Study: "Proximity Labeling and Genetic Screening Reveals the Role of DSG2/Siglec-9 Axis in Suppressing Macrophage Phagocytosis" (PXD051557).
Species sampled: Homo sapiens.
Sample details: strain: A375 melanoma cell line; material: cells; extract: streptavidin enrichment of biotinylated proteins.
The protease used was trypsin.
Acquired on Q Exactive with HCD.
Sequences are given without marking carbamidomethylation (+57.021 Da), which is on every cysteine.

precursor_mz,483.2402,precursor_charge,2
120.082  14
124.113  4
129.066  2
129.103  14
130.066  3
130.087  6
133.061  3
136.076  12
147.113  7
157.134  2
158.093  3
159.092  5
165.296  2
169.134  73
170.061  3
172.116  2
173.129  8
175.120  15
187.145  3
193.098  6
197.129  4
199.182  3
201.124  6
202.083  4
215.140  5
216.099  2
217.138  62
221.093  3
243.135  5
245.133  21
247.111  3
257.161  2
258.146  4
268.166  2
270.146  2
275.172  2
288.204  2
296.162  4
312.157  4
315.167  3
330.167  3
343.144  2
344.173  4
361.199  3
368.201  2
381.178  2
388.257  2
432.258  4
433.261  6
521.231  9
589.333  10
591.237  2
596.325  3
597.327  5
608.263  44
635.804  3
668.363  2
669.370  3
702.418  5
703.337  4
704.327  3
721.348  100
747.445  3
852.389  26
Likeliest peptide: LMLSCWR - almost certain, 99%
Molecular formula: C42H68N12O10S2
Intensity explained: 54%
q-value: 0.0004
From protein: Discoidin domain-containing receptor 2 (DDR2, Q16832)
Position in protein: 827-833
Organism: Homo sapiens
Measured neutral mass: 964.466 Da
Order taken from the database: none
Marked peaks:
120.082  14 unassigned
124.113  4 unassigned
129.066  2 unassigned
129.103  14 unassigned
130.066  3 unassigned
130.087  6 unassigned
133.061  3 unassigned
136.076  12 unassigned
147.113  7 unassigned
157.134  2 unassigned
158.093  3 y1-NH3
159.092  5 Imm-W
165.296  2 unassigned
169.134  73 unassigned
170.061  3 unassigned
172.116  2 unassigned
173.129  8 internal-LS-CO
175.120  15 y1
187.145  3 unassigned
193.098  6 unassigned
197.129  4 unassigned
199.182  3 unassigned
201.124  6 internal-LS
202.083  4 unassigned
215.140  5 unassigned
216.099  2 unassigned
217.138  62 a2
221.093  3 unassigned
243.135  5 unassigned
245.133  21 b2
247.111  3 unassigned
257.161  2 unassigned
258.146  4 unassigned
268.166  2 unassigned
270.146  2 unassigned
275.172  2 unassigned
288.204  2 unassigned
296.162  4 unassigned
312.157  4 unassigned
315.167  3 unassigned
330.167  3 unassigned
343.144  2 unassigned
344.173  4 y2-NH3
361.199  3 y2
368.201  2 unassigned
381.178  2 unassigned
388.257  2 unassigned
432.258  4 unassigned
433.261  6 unassigned
521.231  9 y3
589.333  10 unassigned
591.237  2 y4-NH3
596.325  3 unassigned
597.327  5 unassigned
608.263  44 y4
635.804  3 unassigned
668.363  2 unassigned
669.370  3 unassigned
702.418  5 unassigned
703.337  4 y5-H2O
704.327  3 y5-NH3
721.348  100 y5
747.445  3 unassigned
852.389  26 y6